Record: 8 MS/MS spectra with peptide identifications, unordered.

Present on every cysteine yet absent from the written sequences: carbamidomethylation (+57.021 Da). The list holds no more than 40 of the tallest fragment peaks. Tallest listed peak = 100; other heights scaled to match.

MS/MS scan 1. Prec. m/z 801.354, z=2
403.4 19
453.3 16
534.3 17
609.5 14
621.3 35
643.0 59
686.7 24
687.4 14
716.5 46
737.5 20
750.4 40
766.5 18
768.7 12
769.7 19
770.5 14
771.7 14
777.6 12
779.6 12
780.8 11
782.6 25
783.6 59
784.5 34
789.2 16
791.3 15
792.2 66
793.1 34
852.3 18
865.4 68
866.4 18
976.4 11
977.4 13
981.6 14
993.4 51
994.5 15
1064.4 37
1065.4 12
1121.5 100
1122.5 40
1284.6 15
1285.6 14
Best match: IGFYGAQDESMNNR [almost certain]
Calculated monoisotopic mass: 1600.6940 Da
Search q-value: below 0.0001
Neutral mass: 1600.693 Da
Ion assignments: y3 = 403.4 | y4 = 534.3 | y5 = 621.3 | y6 = 750.4 | y7 = 865.4 | y8 = 993.4 | y9 = 1064.4 | y10 = 1121.5 | y11 = 1284.6 | y11 2+ = 643.0 | y12 2+ = 716.5 | b6 = 609.5 | b7 = 737.5 | b8 = 852.3 | y8-NH3 = 976.4 | a4 = 453.3 | precursor-H2O 2+ = 792.2 | y7 iso1 = 866.4 | y8 iso1 = 994.5 | y9 iso1 = 1065.4 | y10 iso1 = 1122.5 | y11 iso1 = 1285.6

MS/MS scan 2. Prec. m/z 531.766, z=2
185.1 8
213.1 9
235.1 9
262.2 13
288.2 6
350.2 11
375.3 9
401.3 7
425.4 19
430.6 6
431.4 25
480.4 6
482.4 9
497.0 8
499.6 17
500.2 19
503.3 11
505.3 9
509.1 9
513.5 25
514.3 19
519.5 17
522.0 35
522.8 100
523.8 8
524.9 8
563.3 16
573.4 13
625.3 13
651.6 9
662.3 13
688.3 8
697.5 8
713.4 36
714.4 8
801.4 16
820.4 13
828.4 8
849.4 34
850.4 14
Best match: M(+15.99)SDPIQISR [almost certain]
Calculated monoisotopic mass: 1061.5175 Da
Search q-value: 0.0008
Neutral mass: 1061.517 Da
Ion assignments: y2 = 262.2 | y3 = 375.3 | y4 = 503.3 | y6 = 713.4 | y7 = 828.4 | b2 = 235.1 | b3 = 350.2 | b6 = 688.3 | b7 = 801.4 | precursor-H2O 2+ = 522.8 | y6 iso1 = 714.4

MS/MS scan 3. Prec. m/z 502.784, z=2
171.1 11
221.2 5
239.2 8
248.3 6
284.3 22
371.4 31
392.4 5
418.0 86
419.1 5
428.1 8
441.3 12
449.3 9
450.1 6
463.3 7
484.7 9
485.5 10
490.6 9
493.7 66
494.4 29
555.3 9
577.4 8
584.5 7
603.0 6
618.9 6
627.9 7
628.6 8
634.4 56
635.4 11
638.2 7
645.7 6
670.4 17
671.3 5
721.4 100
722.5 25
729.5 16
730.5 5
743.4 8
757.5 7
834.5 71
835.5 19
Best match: GIISGSLETK [almost certain]
Calculated monoisotopic mass: 1003.5550 Da
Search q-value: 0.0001
Neutral mass: 1003.553 Da
Ion assignments: y2 = 248.3 | y4 = 490.6 | y5 = 577.4 | y6 = 634.4 | y7 = 721.4 | y8 = 834.5 | y8 2+ = 418.0 | b2 = 171.1 | b3 = 284.3 | b4 = 371.4 | b7 = 628.6 | b8 = 757.5 | a8 = 729.5 | precursor-H2O 2+ = 493.7 | y6 iso1 = 635.4 | y7 iso1 = 722.5 | y8 iso1 = 835.5

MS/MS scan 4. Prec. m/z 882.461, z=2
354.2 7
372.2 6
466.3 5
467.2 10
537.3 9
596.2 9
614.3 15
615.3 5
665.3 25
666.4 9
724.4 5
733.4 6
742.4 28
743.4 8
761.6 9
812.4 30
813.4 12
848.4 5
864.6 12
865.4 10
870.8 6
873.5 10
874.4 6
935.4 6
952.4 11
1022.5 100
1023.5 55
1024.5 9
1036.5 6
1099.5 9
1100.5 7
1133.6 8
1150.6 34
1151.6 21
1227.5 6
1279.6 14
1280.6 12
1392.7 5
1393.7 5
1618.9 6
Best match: EIELEQPIFGANYIK [almost certain]
Calculated monoisotopic mass: 1762.9142 Da
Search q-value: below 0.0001
Neutral mass: 1762.907 Da
Ion assignments: y4 = 537.3 | y6 = 665.3 | y7 = 812.4 | y9 = 1022.5 | y10 = 1150.6 | y11 = 1279.6 | y12 = 1392.7 | y13 2+ = 761.6 | b3 = 372.2 | b5 = 614.3 | b6 = 742.4 | b8 = 952.4 | b9 = 1099.5 | b11 = 1227.5 | y10-NH3 = 1133.6 | b3-H2O = 354.2 | b4-H2O = 467.2 | b5-H2O = 596.2 | b6-H2O = 724.4 | b8-NH3 = 935.4 | precursor-H2O 2+ = 873.5 | b5 iso1 = 615.3 | y6 iso1 = 666.4 | b6 iso1 = 743.4 | y7 iso1 = 813.4 | y9 iso1 = 1023.5 | b9 iso1 = 1100.5 | y10 iso1 = 1151.6 | y11 iso1 = 1280.6 | y12 iso1 = 1393.7

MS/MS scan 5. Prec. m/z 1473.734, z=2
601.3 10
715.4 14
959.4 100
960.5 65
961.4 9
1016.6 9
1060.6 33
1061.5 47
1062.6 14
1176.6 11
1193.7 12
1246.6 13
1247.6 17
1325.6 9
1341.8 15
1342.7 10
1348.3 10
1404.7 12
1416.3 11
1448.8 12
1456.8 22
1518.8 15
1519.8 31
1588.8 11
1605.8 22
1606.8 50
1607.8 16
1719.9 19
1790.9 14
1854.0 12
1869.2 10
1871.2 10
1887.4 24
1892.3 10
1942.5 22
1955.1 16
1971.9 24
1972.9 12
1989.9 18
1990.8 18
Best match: SGQISVNELQTALSNGTWTPFNPETVR [highly likely]
Calculated monoisotopic mass: 2945.4519 Da
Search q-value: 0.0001
Protein match: Programmed cell death protein 6 (CGI_10023297, K1QIZ7)
Neutral mass: 2945.453 Da
Ion assignments: y5 = 601.3 | y6 = 715.4 | y8 = 959.4 | y9 = 1060.6 | y10 = 1246.6 | y12 = 1404.7 | y13 = 1518.8 | y14 = 1605.8 | b13 = 1341.8 | y14-NH3 = 1588.8 | y8 iso1 = 960.5 | b13 iso1 = 1342.7

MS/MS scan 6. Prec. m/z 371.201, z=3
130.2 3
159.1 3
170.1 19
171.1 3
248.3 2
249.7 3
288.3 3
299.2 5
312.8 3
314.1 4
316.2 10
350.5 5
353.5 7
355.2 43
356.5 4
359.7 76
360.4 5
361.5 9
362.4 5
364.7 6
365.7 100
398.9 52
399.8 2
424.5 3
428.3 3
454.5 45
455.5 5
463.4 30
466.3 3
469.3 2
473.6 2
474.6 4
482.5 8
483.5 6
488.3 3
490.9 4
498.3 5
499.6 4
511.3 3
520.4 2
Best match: WEGIQHLTK [almost certain]
Calculated monoisotopic mass: 1110.5822 Da
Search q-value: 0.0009
Neutral mass: 1110.581 Da
Ion assignments: y2 = 248.3 | y4 = 498.3 | y7 2+ = 398.9 | y8 2+ = 463.4 | b2 = 316.2 | y8-H2O 2+ = 454.5 | b3-H2O = 355.2 | y3 or y6-H2O 2+ = 361.5 | precursor-H2O 3+ = 365.7

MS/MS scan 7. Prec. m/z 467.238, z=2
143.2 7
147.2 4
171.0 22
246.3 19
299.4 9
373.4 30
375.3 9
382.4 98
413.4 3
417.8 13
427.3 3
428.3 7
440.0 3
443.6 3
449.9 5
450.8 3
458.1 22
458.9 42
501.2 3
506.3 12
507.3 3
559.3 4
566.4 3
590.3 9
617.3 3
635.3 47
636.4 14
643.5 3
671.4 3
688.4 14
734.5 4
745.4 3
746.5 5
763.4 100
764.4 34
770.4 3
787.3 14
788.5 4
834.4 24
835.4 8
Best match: VAQEMEVK [almost certain]
Calculated monoisotopic mass: 932.4637 Da
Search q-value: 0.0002
Neutral mass: 932.461 Da
Ion assignments: y1 = 147.2 | y2 = 246.3 | y3 = 375.3 | y4 = 506.3 | y5 = 635.3 | y6 = 763.4 | y6 2+ = 382.4 | y7 = 834.4 | y7 2+ = 417.8 | b2 = 171.0 | b3 = 299.4 | b4 = 428.3 | b5 = 559.3 | b6 = 688.4 | b7 = 787.3 | y5-H2O = 617.3 | y6-H2O = 745.4 | y6-NH3 = 746.5 | y6-H2O 2+ = 373.4 | b6-NH3 = 671.4 | b7-NH3 = 770.4 | a2 = 143.2 | precursor-H2O 2+ = 458.1 | y4 iso1 = 507.3 | y5 iso1 = 636.4 | y6 iso1 = 764.4 | b7 iso1 = 788.5 | y7 iso1 = 835.4

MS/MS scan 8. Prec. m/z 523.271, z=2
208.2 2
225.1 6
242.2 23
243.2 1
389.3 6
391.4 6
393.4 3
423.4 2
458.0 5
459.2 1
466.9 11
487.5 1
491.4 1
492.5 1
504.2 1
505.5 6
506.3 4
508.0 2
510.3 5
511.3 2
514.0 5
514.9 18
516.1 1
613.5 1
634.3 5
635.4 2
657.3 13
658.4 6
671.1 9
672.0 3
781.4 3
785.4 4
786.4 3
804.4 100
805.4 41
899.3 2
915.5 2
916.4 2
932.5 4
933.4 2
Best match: IQFFSFEK [almost certain]
Calculated monoisotopic mass: 1044.5280 Da
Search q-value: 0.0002
Neutral mass: 1044.527 Da
Ion assignments: y3 = 423.4 | y4 = 510.3 | y5 = 657.3 | y6 = 804.4 | y7 = 932.5 | y7 2+ = 466.9 | b2 = 242.2 | b3 = 389.3 | y7-NH3 = 915.5 | b2-NH3 = 225.1 | y4 iso1 = 511.3 | y5 iso1 = 658.4 | y6 iso1 = 805.4 | y7-NH3 iso1 = 916.4 | y7 iso1 = 933.4

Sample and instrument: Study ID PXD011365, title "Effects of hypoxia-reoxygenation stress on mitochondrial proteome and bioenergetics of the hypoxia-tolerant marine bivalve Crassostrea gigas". Sample source (organism): Magallana gigas. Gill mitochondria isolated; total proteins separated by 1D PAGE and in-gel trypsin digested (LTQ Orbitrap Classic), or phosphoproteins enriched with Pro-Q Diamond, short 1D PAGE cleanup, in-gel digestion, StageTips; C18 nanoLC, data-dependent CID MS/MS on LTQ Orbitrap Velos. The digestion used trypsin. Expect fragment mass errors of up to 0.5 m/z.